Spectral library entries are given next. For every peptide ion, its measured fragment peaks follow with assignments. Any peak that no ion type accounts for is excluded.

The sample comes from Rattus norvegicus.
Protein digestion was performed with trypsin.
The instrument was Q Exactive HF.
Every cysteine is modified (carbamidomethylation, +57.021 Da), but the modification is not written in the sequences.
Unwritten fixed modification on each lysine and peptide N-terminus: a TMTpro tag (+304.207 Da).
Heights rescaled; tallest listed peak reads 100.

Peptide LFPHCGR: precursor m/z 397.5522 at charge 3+
• 110.071 = 27 (imm(H))
• 112.087 = 4 (imm(R-NH3))
• 120.081 = 98 (imm(F))
• 158.092 = 6 (y1-NH3)
• 175.119 = 11 (y1)
• 207.124 = 7 (int PH-CO)
• 218.059 = 4 (int CG)
• 232.140 = 9 (y2)
• 235.119 = 17 (int PH)
• 298.097 = 11 (int HC)
• 305.214 = 23 (cleaved tag)
• 375.144 = 9 (y3-NH3)
• 390.304 = 31 (a1)
• 392.171 = 56 (y3)
• 395.150 = 3 (int PHC)
• 418.298 = 100 (b1)
• 512.203 = 8 (y4-NH3)
• 529.230 = 87 (y4)
• 537.372 = 12 (a2)
• 565.367 = 56 (b2)
• 609.256 = 7 (y5-NH3)
• 626.282 = 88 (y5)
• 773.351 = 23 (y6)
• 1190.642 = 4 (prec)
Conf.: almost certain, 99%

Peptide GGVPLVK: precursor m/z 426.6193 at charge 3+
• 183.149 = 17 (int PL-CO)
• 211.144 = 9 (int PL)
• 305.214 = 3 (cleaved tag)
• 362.236 = 3 (b1)
• 391.262 = 2 (a2)
• 419.257 = 33 (b2)
• 451.320 = 49 (y1)
• 490.331 = 31 (a3)
• 518.326 = 100 (b3)
• 550.388 = 46 (y2)
• 615.378 = 4 (b4)
• 663.473 = 12 (y3)
• 700.468 = 6 (a5)
• 728.463 = 14 (b5)
• 760.526 = 3 (y4)
Conf.: almost certain, 99%